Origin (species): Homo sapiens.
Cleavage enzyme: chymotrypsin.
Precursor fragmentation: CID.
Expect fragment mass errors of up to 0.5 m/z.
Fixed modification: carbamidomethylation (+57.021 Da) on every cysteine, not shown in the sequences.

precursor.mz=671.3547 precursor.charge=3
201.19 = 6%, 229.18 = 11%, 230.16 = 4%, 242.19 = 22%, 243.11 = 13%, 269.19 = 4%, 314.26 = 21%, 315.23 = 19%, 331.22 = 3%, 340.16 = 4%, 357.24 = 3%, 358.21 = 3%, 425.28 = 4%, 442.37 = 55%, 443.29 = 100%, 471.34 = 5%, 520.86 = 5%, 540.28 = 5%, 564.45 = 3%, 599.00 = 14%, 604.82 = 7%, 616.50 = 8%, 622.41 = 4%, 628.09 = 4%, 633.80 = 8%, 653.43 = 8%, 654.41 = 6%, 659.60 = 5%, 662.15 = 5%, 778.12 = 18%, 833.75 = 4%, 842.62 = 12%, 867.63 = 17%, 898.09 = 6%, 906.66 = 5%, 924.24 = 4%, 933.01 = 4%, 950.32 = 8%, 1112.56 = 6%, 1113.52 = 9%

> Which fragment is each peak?
* 520.86 = y8++
* 564.45 = y9++
* 778.12 = y13++
* 842.62 = y14++
* 906.66 = y15++
* 604.82 = y15+++
* 950.32 = y16++
* 633.80 = y16+++
* 201.19 = b2
* 443.29 = b8++
* 867.63 = b15++
* 924.24 = b16++
* 599.00 = y15-H2O+++ or y15-NH3+++

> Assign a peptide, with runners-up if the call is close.
LSQEGLEKSPEEIRHLF - 99%